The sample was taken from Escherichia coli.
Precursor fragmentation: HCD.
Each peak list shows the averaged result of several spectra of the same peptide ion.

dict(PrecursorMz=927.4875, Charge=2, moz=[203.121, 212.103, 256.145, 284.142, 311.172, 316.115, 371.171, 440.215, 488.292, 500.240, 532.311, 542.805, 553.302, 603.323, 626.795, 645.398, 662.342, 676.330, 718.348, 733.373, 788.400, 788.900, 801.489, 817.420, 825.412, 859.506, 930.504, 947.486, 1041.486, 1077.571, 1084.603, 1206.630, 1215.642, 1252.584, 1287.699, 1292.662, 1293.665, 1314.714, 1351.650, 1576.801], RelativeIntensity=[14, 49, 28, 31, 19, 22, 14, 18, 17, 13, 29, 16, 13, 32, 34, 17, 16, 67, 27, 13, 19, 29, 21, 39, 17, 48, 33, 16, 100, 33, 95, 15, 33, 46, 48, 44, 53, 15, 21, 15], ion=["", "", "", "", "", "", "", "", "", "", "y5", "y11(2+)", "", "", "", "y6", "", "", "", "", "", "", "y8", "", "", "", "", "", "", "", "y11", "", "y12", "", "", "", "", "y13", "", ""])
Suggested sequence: DPN[+0.9840]VLVMPADGVISQLGK
Estimated probability: 90%
PTMs: deamidation on N3 | Chemical formula: C81H136N20O27S | Calculated monoisotopic mass: 1852.9605 Da | Matched intensity: 18% | Protein: Phosphatidylserine decarboxylase proenzyme (psd, P0A8K1) | Taxon: Escherichia coli